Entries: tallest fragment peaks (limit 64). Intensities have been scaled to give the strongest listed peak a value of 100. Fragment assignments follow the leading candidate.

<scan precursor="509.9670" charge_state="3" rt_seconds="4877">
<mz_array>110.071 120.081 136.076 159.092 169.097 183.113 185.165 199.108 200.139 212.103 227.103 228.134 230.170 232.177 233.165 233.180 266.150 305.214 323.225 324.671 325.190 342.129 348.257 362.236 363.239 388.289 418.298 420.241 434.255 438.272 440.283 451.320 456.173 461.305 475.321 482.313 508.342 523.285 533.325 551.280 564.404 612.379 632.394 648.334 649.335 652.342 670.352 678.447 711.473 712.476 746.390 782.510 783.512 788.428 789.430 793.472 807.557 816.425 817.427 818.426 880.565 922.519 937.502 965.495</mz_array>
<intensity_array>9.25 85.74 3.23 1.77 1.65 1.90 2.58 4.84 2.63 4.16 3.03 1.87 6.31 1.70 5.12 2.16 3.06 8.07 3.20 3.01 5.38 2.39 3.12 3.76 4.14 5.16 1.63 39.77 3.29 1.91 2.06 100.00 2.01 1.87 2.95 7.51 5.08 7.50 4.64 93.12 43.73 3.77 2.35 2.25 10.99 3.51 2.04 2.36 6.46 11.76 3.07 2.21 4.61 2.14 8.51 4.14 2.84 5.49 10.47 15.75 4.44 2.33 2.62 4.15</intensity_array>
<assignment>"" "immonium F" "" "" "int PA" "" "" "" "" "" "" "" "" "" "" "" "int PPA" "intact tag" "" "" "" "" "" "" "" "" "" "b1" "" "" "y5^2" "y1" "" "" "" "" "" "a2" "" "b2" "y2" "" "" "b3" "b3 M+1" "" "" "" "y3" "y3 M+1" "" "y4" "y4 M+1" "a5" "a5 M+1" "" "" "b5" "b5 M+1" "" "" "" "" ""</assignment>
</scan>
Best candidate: [TMTpro]-DMPPAFIK[TMTpro] selected as M+1 (0.85)
Molecular formula: C59[13C]14H117N11[15N]4O17S

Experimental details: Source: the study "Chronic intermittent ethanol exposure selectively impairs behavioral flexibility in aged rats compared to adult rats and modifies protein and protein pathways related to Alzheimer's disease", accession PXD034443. Species sampled: Rattus norvegicus. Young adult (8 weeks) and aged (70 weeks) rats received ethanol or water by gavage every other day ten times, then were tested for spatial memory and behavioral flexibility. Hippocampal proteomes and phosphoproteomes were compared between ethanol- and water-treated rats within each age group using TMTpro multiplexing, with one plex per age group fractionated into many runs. Recorded for this sample: material: hippocampus; time: young adult (8 weeks old at start); tmt mix: ethanol gavage and water gavage rats; fraction: 9. The digesting enzyme was trypsin. For these measurements the instrument was Q Exactive HF.